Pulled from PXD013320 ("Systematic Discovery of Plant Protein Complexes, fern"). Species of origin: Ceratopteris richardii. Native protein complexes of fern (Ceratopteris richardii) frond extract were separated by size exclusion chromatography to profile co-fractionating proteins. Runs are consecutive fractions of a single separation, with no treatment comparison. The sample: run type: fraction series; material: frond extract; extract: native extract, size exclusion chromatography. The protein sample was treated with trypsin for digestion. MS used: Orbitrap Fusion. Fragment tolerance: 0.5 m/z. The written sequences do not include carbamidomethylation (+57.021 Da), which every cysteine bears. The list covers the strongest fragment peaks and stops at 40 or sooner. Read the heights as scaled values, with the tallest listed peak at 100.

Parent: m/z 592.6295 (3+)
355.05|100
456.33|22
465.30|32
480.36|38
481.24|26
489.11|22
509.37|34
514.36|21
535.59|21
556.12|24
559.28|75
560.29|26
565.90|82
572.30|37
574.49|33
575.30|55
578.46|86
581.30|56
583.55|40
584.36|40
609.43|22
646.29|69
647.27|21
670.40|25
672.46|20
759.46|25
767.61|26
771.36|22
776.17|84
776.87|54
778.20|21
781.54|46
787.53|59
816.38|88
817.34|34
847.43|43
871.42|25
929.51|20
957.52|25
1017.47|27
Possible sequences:
* AMEVDTTVLGLSPEDAK - 0.99
Formula: C75H126N18O29S | Calculated monoisotopic mass: 1774.8659 Da | Matched intensity: 42% | Cleavages seen: 6 of 16 | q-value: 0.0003 | Source protein: Glucose-1-phosphate adenylyltransferase (KP509_28G042900, A0A8T2RD98) | Position in protein: 283-299
Fragment ions: y9-H2O^2 = 456.33, y9^2 = 465.30, b10^2 = 509.37, y5 = 559.28, y5 isotope = 560.29, b11^2 = 565.90, b12^2 = 609.43, y6 = 646.29, y7 = 759.46, b15-H2O^2 or b15-NH3^2 = 771.36, y15^2 = 787.53, y8 = 816.38, y8 isotope = 817.34, b8 = 847.43, y9 = 929.51, b10 = 1017.47